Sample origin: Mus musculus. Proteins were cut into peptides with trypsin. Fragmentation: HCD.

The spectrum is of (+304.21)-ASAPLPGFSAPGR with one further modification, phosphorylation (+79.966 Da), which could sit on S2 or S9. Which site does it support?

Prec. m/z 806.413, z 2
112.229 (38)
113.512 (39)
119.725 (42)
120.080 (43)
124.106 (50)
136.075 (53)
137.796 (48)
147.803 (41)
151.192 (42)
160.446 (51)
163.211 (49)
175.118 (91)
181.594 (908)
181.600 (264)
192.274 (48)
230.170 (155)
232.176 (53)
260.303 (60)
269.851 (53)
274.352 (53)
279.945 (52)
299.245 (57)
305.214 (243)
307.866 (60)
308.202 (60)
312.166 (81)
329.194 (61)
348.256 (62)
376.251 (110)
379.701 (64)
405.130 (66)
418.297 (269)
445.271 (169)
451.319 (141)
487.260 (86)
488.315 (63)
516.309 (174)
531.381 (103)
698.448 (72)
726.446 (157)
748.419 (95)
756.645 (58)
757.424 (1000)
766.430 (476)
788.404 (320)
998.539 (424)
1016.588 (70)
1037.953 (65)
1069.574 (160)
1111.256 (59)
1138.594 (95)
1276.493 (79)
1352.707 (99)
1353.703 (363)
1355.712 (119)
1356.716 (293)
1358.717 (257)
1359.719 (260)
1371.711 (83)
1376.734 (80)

y8 at 788.404, y10 at 998.539 and y11 at 1069.574: consistent with S2, not with S9. Result: site S2, (+304.21)-AS(+79.97)APLPGFSAPGR.

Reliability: secure, 99%
Labelled peaks:
ion	m/z
immonium F	120.080
y1	175.118
cleaved tag	305.214
y3-NH3	312.166
y3	329.194
a1	348.256
b1	376.251
b2-H3PO4	445.271
y5	487.260
b3-H3PO4	516.309
b5-H3PO4	726.446
precursor-H3PO4^2	757.424
y8	788.404
y10	998.539
y11	1069.574
y12-H3PO4	1138.594